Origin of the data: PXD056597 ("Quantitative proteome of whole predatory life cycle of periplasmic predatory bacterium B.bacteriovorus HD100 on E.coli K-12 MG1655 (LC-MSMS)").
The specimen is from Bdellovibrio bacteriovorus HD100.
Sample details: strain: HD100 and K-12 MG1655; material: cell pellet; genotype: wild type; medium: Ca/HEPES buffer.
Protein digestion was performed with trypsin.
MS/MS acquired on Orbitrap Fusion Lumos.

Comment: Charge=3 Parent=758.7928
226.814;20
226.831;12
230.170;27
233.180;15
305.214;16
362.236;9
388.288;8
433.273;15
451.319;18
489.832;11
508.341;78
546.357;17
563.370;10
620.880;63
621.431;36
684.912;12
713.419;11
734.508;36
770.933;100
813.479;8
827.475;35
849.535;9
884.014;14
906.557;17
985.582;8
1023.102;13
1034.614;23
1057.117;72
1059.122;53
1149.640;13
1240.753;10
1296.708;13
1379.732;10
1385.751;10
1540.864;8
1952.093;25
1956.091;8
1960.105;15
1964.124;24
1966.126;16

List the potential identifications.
{"(tmtpro)-GALK(tmtpro)FDQGDIIGK(tmtpro)": "99%"}

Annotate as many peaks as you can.
770.933 → b9 2+
508.341 → y2
620.880 → b6 2+
734.508 → y4
621.431 → y3
827.475 → b10 2+
1034.614 → y7
451.319 → y1
906.557 → y6
546.357 → b3
305.214 → tag ion
433.273 → b2
884.014 → b11 2+
1296.708 → y9
1149.640 → y8
684.912 → b7 2+
713.419 → b8 2+
489.832 → b4 2+
1240.753 → b6
563.370 → b5 2+
362.236 → b1
849.535 → y5
1540.864 → b9

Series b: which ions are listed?
b1, b2, b3, b4, b5, b6, b7, b8, b9, b10 and b11.

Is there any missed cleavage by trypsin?
The number of missed sites is 1: after K4.